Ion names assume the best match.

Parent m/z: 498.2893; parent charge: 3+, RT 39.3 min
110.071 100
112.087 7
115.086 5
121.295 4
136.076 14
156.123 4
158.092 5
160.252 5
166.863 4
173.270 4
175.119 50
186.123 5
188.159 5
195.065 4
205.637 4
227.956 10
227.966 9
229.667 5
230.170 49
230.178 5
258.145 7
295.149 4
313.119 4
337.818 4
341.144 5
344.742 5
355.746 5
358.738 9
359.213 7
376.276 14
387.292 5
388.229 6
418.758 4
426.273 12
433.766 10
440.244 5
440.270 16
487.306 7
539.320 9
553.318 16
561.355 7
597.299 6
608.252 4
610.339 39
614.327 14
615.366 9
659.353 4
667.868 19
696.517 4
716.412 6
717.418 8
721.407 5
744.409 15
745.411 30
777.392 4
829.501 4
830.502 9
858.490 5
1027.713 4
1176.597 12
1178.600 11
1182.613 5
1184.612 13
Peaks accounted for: y1 at 175.119 | y3 at 388.229 | y5 at 614.327 | y6 at 777.392 | b1 at 359.213 | b2++ at 358.738 | b3++ at 440.270 | b5++ at 553.318 | b6++ at 610.339 | y1-NH3 at 158.092 | y5-NH3 at 597.299 | int PEN at 341.144 | imm. R-NH3 at 112.087 | imm. Y at 136.076 | whole tag at 230.170
Candidate sequences:
#1 (tmt)-EK(tmt)YPENVR [99%]
Calculated mass: 1491.8451 Da; Intensity explained: 36%; Protein's organism: Drosophila melanogaster; Residues whose order the peaks leave open: P4-E5

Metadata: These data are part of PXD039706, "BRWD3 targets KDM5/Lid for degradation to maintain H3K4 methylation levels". The sample originates from Drosophila melanogaster. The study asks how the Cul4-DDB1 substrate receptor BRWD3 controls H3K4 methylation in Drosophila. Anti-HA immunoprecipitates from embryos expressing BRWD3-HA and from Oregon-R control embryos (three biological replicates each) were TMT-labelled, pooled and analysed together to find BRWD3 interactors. The sample: material: embryos; time: 18-24 h after egg laying; extract: anti-HA immunoprecipitation; mixed conditions: BRWD3-HA IP and Oregon-R control IP, 3 replicates each. Digest: trypsin. Spectra were recorded on Orbitrap Fusion using HCD fragmentation.